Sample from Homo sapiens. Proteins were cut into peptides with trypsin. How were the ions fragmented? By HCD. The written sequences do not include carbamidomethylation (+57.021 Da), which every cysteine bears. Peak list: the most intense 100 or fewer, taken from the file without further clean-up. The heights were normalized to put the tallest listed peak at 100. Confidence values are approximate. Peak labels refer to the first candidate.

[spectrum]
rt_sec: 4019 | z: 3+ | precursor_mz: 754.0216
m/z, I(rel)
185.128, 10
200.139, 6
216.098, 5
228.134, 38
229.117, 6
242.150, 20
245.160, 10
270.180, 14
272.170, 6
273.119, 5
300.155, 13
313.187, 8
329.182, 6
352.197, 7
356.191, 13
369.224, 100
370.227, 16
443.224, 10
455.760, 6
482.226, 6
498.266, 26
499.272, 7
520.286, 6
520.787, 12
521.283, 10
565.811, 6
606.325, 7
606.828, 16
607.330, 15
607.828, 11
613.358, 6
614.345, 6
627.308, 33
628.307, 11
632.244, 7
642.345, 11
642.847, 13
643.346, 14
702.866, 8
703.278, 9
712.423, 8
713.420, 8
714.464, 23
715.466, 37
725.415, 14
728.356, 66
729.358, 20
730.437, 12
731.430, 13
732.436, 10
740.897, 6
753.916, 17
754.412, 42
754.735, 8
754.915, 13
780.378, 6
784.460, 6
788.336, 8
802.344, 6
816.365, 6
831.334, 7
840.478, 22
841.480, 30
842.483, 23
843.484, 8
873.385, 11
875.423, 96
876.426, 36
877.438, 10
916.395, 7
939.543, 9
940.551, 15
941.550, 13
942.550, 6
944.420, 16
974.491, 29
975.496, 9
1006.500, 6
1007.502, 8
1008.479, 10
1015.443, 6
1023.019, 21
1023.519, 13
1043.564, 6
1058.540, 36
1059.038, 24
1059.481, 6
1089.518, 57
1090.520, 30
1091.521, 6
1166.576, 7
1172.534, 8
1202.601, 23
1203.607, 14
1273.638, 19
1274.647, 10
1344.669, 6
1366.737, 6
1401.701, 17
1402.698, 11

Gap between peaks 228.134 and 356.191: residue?
Delta = 128.057; match: glutamine (Q) (residue mass 128.059).

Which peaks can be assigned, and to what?
272.170 -> y2; 369.224 -> y3; 498.266 -> y4; 627.308 -> y5; 728.356 -> y6; 875.423 -> y7; 974.491 -> y8; 1089.518 -> y9; 1202.601 -> y10; 1273.638 -> y11; 1344.669 -> y12; 1401.701 -> y13; 228.134 -> b2; 356.191 -> b3; 443.224 -> b4; 788.336 -> b7; 916.395 -> b9; 352.197 -> y3-NH3; 944.420 -> y18-NH3²⁺; 200.139 -> a2; 185.128 -> int(AL); 216.098 -> int(QS); 229.117 -> int(LD); 242.150 -> int(LQ); 273.119 -> int(QSG); 300.155 -> int(ALD); 313.187 -> int(GAAL); 329.182 -> int(LQS); 370.227 -> y3 M+1; 499.272 -> y4 M+1; 628.307 -> y5 M+1; 729.358 -> y6 M+1; 876.426 -> y7 M+1; 975.496 -> y8 M+1; 1090.520 -> y9 M+1; 1091.521 -> y9 M+2; 1203.607 -> y10 M+1; 1274.647 -> y11 M+1; 1402.698 -> y13 M+1

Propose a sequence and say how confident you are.
[+43.0058]-ALQSGQCAGAALDVFTEEPPR
Confidence: 99%
Other contenders: n/a

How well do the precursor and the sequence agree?
The m/z calculates to 754.0269, so the error is -7.1 ppm.

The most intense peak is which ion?
m/z 369.224, ion y3, the last 3 residues (PPR), charge 1+.

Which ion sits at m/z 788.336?
What appears at m/z 788.336 is b7, namely the first 7 residues (ALQSGQC), charge 1+.